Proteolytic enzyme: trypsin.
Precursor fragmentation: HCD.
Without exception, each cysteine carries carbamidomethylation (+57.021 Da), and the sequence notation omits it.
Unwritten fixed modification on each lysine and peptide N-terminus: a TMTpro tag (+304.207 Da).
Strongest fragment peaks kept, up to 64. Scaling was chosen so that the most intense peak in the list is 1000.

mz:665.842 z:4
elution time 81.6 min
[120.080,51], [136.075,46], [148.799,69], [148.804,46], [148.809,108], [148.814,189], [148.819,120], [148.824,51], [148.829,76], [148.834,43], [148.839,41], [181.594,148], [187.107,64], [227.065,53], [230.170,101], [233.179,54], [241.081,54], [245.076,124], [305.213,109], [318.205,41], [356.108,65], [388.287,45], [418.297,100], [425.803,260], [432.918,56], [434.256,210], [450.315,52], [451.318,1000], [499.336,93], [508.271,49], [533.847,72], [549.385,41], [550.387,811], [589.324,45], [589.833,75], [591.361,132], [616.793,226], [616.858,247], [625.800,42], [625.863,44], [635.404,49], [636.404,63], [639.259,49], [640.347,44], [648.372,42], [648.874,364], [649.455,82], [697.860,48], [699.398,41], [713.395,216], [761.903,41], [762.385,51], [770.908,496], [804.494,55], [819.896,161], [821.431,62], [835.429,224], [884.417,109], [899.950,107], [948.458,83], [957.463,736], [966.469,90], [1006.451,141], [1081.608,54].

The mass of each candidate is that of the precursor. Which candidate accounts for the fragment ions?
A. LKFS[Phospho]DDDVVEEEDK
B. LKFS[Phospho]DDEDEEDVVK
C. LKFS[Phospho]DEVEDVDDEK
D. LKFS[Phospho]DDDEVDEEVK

B (LKFS[Phospho]DDEDEEDVVK). Matched ions (b and y): 6 for A, 12 for B, 5 for C and 8 for D.

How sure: very strong, 99%
Fragment annotation: 451.318 y(1)+, 550.387 y(2)+, 957.463 b(11)-H3PO4++, 770.908 b(8)-H3PO4++, 648.874 b(6)-H3PO4++, 425.803 b(2)++, 835.429 b(9)-H3PO4++, 713.395 b(7)-H3PO4++, 819.896 b(8)++, 1006.451 b(11)++, 591.361 b(5)-H3PO4++, 245.076 internal DE, 884.417 b(9)++, 305.213 cleaved tag, 899.950 b(10)-H3PO4++, 418.297 b(1)+, 499.336 b(3)++, 649.455 y(3)+, 533.847 b(4)-H3PO4++, 227.065 internal DE-H2O, 762.385 b(7)++, 120.080 immonium F, 697.860 b(6)++, 640.347 b(5)++